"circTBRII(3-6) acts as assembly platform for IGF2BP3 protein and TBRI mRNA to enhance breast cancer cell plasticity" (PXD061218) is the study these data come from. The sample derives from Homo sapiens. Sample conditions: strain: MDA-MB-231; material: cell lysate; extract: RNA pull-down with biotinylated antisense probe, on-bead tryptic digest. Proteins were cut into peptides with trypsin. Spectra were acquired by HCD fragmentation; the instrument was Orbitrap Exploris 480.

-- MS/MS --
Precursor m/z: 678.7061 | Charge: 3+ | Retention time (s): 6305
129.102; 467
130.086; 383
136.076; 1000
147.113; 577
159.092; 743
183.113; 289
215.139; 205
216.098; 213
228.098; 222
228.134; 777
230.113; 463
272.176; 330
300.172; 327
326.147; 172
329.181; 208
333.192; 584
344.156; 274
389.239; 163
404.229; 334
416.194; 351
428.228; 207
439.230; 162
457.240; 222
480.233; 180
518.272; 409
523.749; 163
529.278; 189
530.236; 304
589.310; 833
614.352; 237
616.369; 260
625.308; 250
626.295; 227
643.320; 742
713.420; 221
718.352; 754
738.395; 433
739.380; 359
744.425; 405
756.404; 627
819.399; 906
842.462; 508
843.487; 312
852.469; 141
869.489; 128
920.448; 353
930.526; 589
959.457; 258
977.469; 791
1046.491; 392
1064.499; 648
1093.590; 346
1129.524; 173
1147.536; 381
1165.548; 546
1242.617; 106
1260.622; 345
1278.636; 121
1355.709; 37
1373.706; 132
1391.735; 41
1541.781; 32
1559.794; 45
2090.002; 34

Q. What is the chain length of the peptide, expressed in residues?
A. Length: 18 residues.

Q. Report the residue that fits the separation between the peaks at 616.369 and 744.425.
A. Delta = 128.056; match: glutamine (Q) (residue mass 128.059).

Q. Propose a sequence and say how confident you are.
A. VKDSIAVEVYSVQNILEK - 0.99

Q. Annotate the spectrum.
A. imm. Y = 136.076; y8 = 930.526; y1 = 147.113; b8 = 842.462; y1-H2O = 129.102; y6 = 744.425; y1-NH3 = 130.086; y9 = 1093.590; y5-NH3 2+ = 300.172; y7 = 843.487; y5 = 616.369; b6 = 614.352; b7 = 713.420; y3 = 389.239

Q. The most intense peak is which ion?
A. What appears at m/z 136.076 is imm. Y, namely the immonium ion of tyrosine.

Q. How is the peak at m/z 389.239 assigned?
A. Ion y3 is the peak at m/z 389.239: the last 3 residues (LEK), charge 1+.